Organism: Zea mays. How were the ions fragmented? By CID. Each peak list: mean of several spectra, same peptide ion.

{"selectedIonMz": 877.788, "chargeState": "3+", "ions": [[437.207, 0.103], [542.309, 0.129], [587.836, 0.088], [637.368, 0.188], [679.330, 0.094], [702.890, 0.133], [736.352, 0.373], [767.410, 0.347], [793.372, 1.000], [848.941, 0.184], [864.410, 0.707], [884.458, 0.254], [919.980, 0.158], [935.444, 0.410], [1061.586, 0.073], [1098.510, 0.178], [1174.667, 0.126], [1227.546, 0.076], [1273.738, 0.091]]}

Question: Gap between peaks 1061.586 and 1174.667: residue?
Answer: Measured gap 113.081 versus residue mass 113.084: a match to leucine or isoleucine (L/I).

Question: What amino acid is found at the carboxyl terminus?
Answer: R (arginine).

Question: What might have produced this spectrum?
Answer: EVVLTPTHLAIVMEYAAGGELFDR
ID confidence: 0.99

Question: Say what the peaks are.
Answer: 437.21 = y3 | 679.33 = y5 | 736.35 = y6 | 793.37 = y7 | 864.41 = y8 | 935.44 = y9 | 1098.51 = y10 | 1227.55 = y11 | 542.31 = b5 | 1061.59 = b10 | 1174.67 = b11 | 587.84 = b11(2+) | 1273.74 = b12 | 637.37 = b12(2+) | 702.89 = b13(2+) | 767.41 = b14(2+) | 848.94 = b15(2+) | 884.46 = b16(2+) | 919.98 = b17(2+)

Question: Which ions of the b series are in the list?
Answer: b5, b10, b11, b12, b13, b14, b15, b16 and b17.